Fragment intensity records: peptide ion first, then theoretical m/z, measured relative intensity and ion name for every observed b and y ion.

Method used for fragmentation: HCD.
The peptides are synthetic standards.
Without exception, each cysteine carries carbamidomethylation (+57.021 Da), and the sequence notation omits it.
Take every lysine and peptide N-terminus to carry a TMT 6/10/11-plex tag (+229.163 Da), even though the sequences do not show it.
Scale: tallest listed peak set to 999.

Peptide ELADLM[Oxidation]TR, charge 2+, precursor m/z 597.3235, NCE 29
175.119(110) y1
276.167(40) y2
359.213(140) b1
472.297(420) b2
536.286(599) y4
543.334(90) b3
651.313(10) y5
658.361(999) b4
722.350(50) y6
771.445(180) b5
835.434(80) y7
918.480(110) b6
1019.528(40) b7

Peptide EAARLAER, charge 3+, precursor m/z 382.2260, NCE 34
175.119(999) y1
304.162(140) y2
329.198(390) b4²⁺
359.213(250) b1
375.199(480) y3
385.740(110) b5²⁺
393.733(539) y7²⁺
421.258(300) b6²⁺
430.250(420) b2
485.780(539) b7²⁺
488.283(390) y4
501.287(210) b3

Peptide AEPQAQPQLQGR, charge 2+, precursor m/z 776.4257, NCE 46
175.119(300) y1
232.140(140) y2
301.207(839) b1
360.199(120) y3
430.250(999) b2
449.249(40) y8²⁺
473.283(130) y4
527.303(130) b3
601.342(30) y5
655.361(450) b4
698.394(539) y6
726.398(260) b5
826.453(130) y7
854.457(200) b6
897.490(110) y8
1025.549(40) y9
1079.568(20) b8
1122.601(320) y10
1251.644(30) y11